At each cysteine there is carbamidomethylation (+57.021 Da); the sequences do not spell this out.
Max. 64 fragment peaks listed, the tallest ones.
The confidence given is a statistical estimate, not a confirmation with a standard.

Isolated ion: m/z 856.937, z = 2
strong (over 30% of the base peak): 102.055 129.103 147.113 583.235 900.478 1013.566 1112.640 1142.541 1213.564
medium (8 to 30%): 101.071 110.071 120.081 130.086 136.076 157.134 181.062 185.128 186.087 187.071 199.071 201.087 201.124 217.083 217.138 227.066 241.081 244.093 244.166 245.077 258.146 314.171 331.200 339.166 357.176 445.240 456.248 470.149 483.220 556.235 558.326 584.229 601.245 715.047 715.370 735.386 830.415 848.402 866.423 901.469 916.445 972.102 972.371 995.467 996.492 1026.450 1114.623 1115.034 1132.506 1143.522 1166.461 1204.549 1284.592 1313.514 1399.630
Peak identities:
147.113 → y1+ +K
244.166 → y2+ +P
331.200 → y3+ +S
445.240 → y4+ +N
558.326 → y5+ +I
900.478 → y8+ +NEV
1013.566 → y9+ +I
1112.640 → y10+ +V
245.077 → b2+ +ED
601.245 → b5+ +ENL
129.103 → y1-H2O+
130.086 → y1-NH3+
314.171 → y3-NH3+
227.066 → b2-H2O+
470.149 → b4-H2O+
583.235 → b5-H2O+
584.229 → b5-NH3+
102.055 → a1+
217.083 → a2+
339.166 → int. ENL-H2O
357.176 → int. ENL
456.248 → int. ENLV
Sequence: EDENLVINEVINSPK
Assignment confidence: secure, 99%
Elemental formula: C73H121N19O28
Bond coverage: 9 of 14
Protein match: N-acetyltransferase ESCO1 (ESCO1, Q5FWF5)
Position in protein: 188-202
Measured neutral mass: 1711.859 Da
Residues the ladder does not order: E1-D2, E3-L5, N8-V10

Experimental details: organism=Homo sapiens. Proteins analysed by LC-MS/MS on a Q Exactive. Sample details: method: Q Exactive, LC-MS/MS. Protein cleavage by trypsin. Precursors were fragmented using HCD.